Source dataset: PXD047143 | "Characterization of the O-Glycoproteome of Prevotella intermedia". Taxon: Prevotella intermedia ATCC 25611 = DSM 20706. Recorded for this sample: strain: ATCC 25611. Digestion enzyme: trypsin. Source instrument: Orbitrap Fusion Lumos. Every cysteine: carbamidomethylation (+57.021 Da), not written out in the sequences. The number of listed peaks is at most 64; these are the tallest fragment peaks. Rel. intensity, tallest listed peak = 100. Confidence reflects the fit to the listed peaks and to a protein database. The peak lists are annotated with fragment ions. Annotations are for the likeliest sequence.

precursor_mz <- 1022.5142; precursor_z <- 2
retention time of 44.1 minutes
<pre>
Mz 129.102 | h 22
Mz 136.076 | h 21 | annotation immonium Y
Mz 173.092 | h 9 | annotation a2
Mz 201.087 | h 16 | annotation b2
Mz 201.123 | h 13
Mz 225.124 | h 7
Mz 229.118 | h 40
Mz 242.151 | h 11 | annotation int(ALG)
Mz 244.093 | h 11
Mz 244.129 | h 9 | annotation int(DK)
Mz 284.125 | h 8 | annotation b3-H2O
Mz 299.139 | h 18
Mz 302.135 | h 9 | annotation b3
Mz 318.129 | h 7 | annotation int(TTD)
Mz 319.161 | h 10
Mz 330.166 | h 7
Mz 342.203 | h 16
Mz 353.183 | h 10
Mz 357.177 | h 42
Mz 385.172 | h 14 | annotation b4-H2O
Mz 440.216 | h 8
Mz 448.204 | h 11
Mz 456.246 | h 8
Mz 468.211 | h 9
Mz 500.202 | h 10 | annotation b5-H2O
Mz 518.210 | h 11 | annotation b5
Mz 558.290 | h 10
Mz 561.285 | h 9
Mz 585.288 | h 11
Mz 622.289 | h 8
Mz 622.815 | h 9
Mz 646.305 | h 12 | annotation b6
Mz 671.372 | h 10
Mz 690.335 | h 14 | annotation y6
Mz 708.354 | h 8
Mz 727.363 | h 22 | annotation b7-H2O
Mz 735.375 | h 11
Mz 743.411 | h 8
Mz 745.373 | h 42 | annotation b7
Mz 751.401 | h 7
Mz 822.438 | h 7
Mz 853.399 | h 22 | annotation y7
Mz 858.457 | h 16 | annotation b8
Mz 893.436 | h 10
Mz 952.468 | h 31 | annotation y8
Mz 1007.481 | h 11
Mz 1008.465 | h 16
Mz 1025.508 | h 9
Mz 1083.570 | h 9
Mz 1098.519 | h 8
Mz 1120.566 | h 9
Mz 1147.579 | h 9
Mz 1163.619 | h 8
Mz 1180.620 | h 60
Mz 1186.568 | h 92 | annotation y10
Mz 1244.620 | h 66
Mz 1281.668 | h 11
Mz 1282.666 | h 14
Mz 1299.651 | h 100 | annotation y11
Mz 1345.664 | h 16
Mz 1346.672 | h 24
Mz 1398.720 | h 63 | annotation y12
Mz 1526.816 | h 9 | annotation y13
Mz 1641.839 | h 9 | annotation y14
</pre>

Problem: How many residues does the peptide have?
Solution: 18 residues.

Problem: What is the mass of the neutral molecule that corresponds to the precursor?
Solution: From (m/z − 1.00728) × 2 we get 2043.014 Da.

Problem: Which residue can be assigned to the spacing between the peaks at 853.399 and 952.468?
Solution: The peaks are 99.069 apart, matching valine (V) with residue mass 99.068.

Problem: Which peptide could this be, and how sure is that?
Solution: {"AETTDKVLYAVYNCALGR": "99%"}
Probable second peptide in the scan: VELQDITPPESVLQAM(+15.99)EK (2+), giving 229.118 (b2), 342.203 (b3), 585.288 (b5), 622.289 (y5), 735.375 (y6), 1244.620 (y11), 1345.664 (y12)